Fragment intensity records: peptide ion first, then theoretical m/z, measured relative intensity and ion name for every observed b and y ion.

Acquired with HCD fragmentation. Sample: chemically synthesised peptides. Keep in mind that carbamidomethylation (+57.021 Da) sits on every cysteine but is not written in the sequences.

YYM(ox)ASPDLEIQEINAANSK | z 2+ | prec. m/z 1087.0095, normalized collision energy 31
147.113	40	y1
234.145	170	y2
327.134	260	b2
348.188	270	y3
419.225	300	y4
474.169	699	b3
490.262	260	y5
545.206	200	b4
604.305	589	y6
632.238	200	b5
717.389	320	y7
771.394	70	y14^2
846.432	310	y8
974.490	370	y9
1086.445	40	b9
1087.574	649	y10
1216.617	230	y11
1329.701	180	y12
1444.728	70	y13
1541.781	999	y14
1628.813	200	y15
1699.850	140	y16

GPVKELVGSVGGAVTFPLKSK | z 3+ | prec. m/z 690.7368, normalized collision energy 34
147.113	80	y1
155.081	160	b2
234.145	140	y2
254.150	110	b3
286.692	50	y5^2
360.226	50	y6^2
362.240	200	y3
382.245	70	b4
390.734	10	b8^2
410.750	50	y7^2
434.250	70	b9^2
460.284	90	y8^2
483.785	10	b10^2
495.803	40	y9^2
511.287	80	b5
512.295	60	b11^2
524.313	50	y10^2
540.806	60	b12^2
552.824	120	y11^2
572.377	999	y5
576.325	40	b13^2
602.358	30	y12^2
624.372	150	b6
645.874	20	y13^2
674.385	70	y14^2
676.383	40	b15^2
719.445	320	y6
723.440	230	b7
723.919	20	y15^2
780.461	140	b8
820.493	609	y7
844.983	20	y17^2
867.493	340	b9
909.030	30	y18^2
919.561	220	y8
958.564	30	y19^2
966.562	70	b10
990.598	60	y9
1023.583	30	b11
1047.620	120	y10
1080.605	70	b12
1104.641	360	y11
1151.642	120	b13
1203.710	20	y12
1347.763	20	y14

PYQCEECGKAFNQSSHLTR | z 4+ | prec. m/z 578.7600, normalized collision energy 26
175.119	62	y1
234.129	100	y6^3
261.123	412	b2
263.658	112	y4^2
276.167	75	y2
307.174	75	y5^2
350.690	62	y6^2
389.182	250	b3
389.251	175	y3
414.720	25	y7^2
430.230	25	y11^3
449.237	50	y12^3
471.741	100	y8^2
502.581	162	y13^3
526.310	237	y4
545.275	125	y9^2
545.595	150	y14^3
549.213	75	b4
580.794	337	y10^2
588.609	100	y15^3
612.245	50	b10^2
613.342	300	y5
641.953	637	y16^3
644.841	62	y11^2
673.352	225	y12^2
678.255	112	b5
679.625	649	b17^3
684.639	999	y17^3
685.779	62	b11^2
700.374	237	y6
713.307	25	b18^3
738.993	774	y18^3
742.800	37	b12^2
753.368	150	y13^2
806.830	50	b13^2
807.298	87	b6
817.889	112	y14^2
828.432	37	y7
850.346	12	b14^2
882.410	125	y15^2
942.475	25	y8
962.425	225	y16^2
967.328	25	b7
1024.350	25	b8
1160.581	37	y10

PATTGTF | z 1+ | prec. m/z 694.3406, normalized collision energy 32
166.086	240	y1
169.097	729	b2
267.134	390	y2
270.145	999	b3
526.251	380	y5
529.262	310	b6

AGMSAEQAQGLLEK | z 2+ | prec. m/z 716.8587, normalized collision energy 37
129.066	210	b2
147.113	519	y1
260.106	220	b3
276.155	470	y2
347.138	190	b4
389.239	719	y3
418.175	80	b5
502.324	240	y4
547.218	50	b6
559.345	999	y5
587.309	30	y11^2
675.277	30	b7
687.404	390	y6
746.314	40	b8
758.441	819	y7
886.499	300	y8
931.394	20	b10
1015.542	410	y9
1086.579	300	y10
1157.562	20	b12
1173.611	330	y11

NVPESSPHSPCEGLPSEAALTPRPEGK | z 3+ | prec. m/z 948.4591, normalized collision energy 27
204.134	51	y2
214.119	333	b2
430.230	26	y4
676.862	666	y13^2
683.383	282	y6
746.330	51	b14^2
784.431	256	y7
897.515	179	y8
935.422	51	b9
938.413	51	b18^2
954.978	128	y18^2
968.552	154	y9
973.931	51	b19^2
998.494	51	y19^2
1030.473	26	b20^2
1039.589	128	y10
1067.023	26	y20^2
1115.550	179	y21^2
1159.066	26	y22^2
1168.632	26	y11
1202.582	77	y23^2
1255.664	26	y12
1267.103	26	y24^2
1315.629	999	y25^2
1352.717	282	y13
1491.653	179	b14

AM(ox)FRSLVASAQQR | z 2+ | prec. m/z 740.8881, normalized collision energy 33
175.119	874	y1
219.080	250	b2
522.249	125	b4
558.318	125	y10^2
589.305	375	y5
631.852	624	y11^2
660.342	999	y6
759.411	624	y7
872.495	375	y8
892.471	125	b8
959.527	749	y9
1050.540	125	b10
1178.599	125	b11
1306.657	125	b12

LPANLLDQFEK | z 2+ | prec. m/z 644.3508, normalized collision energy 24
147.113	50	y1
211.144	90	b2
276.155	30	y2
282.181	50	b3
396.224	80	b4
423.224	30	y3
509.308	80	b5
539.282	20	y9^2
551.282	80	y4
587.809	999	y10^2
622.392	30	b6
666.309	100	y5
737.419	60	b7
779.393	160	y6
865.478	20	b8
892.477	60	y7
1006.520	90	y8
1012.546	10	b9
1077.557	150	y9
1141.589	30	b10
1174.610	50	y10

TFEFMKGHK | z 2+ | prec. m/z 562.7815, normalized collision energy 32
147.113	230	y1
249.123	949	b2
284.172	140	y2
341.193	370	y3
374.202	60	y6^2
378.166	300	b3
438.723	150	y7^2
469.288	250	y4
489.729	20	b8^2
512.258	280	y8^2
525.234	60	b4
600.329	330	y5
656.275	20	b5
747.397	639	y6
841.391	60	b7
876.440	999	y7
978.450	70	b8
1023.508	80	y8

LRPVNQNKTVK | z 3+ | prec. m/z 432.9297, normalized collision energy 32
147.113	714	y1
246.181	214	y2
270.192	785	b2
290.682	226	b5^2
295.187	36	y5^2
347.229	369	y3
354.711	71	b6^2
359.216	24	y6^2
367.245	95	b3
416.238	59	y7^2
466.314	999	b4
475.324	238	y4
475.780	24	b8^2
514.298	107	y9^2
526.304	488	b9^2
575.838	95	b10^2
580.357	856	b5
589.367	369	y5
592.349	83	y10^2
708.415	238	b6
717.425	119	y6
822.458	274	b7
831.468	83	y7
950.553	95	b8

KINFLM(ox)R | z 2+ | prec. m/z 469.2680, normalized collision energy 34
175.119	461	y1
242.186	179	b2
322.154	51	y2
356.229	51	b3
405.221	51	y6^2
435.238	154	y3
582.307	231	y4
696.350	999	y5
809.434	436	y6

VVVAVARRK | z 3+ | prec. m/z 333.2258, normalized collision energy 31
147.113	40	y1
199.144	130	b2
303.214	20	y2
315.214	30	y5^2
350.732	140	y6^2
400.267	999	y7^2
449.801	549	y8^2
700.458	20	y6

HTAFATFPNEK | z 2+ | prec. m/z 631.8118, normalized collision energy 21
239.114	999	b2
487.251	285	y4
776.373	143	b7
953.473	285	y8
1024.510	714	y9
1125.557	285	y10